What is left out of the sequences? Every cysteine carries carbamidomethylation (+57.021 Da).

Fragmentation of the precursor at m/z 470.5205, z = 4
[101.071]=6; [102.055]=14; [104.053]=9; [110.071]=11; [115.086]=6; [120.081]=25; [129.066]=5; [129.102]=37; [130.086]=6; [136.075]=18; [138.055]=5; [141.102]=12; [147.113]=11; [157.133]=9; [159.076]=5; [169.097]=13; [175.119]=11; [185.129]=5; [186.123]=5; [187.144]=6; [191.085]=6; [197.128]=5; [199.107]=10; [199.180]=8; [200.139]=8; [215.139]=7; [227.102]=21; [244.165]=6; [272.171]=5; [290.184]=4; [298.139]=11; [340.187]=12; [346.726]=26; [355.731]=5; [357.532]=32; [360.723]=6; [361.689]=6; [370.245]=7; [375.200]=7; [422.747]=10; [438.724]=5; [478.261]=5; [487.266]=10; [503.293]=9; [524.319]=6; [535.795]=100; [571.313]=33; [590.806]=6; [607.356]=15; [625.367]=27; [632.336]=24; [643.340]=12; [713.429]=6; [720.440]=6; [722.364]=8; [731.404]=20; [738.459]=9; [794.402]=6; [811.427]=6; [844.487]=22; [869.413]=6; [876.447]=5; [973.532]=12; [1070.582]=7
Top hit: AGKLPGTLAPELVEKAER
Probability correct: 99%
Formula: C83H143N23O26 | Monoisotopic mass: 1878.0575 Da | Bonds covered: 13 of 17 | Observed mass: 1878.053 Da
Annotation:
- 101.071: a2
- 102.055: immonium E
- 120.081: b3-H2O²⁺
- 129.066: b2
- 141.102: AP-CO internal
- 157.133: LA-CO internal
- 159.076: GT internal
- 169.097: AP internal
- 175.119: y1
- 185.129: LA internal
- 186.123: GK internal
- 187.144: TL-CO internal
- 197.128: TL-H2O internal
- 199.107: PE-CO internal
- 200.139: KA internal
- 215.139: TL internal
- 227.102: PE internal
- 298.139: APE internal
- 340.187: PEL internal
- 357.532: y9³⁺
- 360.723: b8-H2O²⁺
- 370.245: b4
- 375.200: y3
- 422.747: y7²⁺
- 478.261: y8-H2O²⁺
- 487.266: y8²⁺
- 503.293: y4
- 524.319: b6
- 535.795: y9²⁺
- 571.313: y10²⁺
- 607.356: b7-H2O
- 625.367: b7
- 632.336: y5
- 720.440: b8-H2O
- 731.404: y6
- 844.487: y7
- 973.532: y8
- 1070.582: y9

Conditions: The protease here was trypsin. Precursors were fragmented using HCD; instrument: Orbitrap Exploris 480.